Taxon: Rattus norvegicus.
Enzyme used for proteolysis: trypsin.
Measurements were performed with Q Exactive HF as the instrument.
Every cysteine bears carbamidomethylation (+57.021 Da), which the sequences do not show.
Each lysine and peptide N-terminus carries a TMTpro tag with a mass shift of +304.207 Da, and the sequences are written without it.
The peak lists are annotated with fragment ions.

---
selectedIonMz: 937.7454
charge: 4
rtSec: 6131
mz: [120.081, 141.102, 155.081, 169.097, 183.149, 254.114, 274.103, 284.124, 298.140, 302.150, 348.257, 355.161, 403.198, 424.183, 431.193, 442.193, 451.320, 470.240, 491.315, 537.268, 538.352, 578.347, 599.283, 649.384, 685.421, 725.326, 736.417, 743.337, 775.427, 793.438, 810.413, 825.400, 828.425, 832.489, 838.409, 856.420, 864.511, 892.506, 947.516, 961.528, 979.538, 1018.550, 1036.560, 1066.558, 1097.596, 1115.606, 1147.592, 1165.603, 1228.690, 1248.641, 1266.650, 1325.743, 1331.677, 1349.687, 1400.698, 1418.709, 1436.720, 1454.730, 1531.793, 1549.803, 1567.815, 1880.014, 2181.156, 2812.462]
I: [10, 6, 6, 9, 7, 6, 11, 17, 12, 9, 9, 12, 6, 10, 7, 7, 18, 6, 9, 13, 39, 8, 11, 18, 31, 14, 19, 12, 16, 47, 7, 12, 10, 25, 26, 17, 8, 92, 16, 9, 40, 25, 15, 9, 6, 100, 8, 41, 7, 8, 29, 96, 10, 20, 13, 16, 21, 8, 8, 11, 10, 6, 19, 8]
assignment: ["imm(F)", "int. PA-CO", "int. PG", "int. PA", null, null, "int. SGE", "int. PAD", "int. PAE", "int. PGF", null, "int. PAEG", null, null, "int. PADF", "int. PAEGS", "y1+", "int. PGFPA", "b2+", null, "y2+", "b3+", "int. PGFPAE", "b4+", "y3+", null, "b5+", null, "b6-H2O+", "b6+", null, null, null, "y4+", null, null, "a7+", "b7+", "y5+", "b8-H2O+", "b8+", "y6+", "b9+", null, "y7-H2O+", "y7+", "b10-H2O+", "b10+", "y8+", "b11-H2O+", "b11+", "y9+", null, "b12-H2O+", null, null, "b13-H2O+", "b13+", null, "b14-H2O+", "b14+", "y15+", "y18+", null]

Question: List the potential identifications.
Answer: SVSASGVSGETTSIPGFPAEGSIPLPADFFSK - firm

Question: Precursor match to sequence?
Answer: Against the calculated m/z of 937.7458, the error is -0.4 ppm.

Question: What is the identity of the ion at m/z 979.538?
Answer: Ion: b8+. m/z: 979.538. Corresponds to the first 8 residues (SVSASGVS), charge 1+.

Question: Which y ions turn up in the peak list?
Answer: y1, y2, y3, y4, y5, y6, y7, y8, y9, y15 and y18.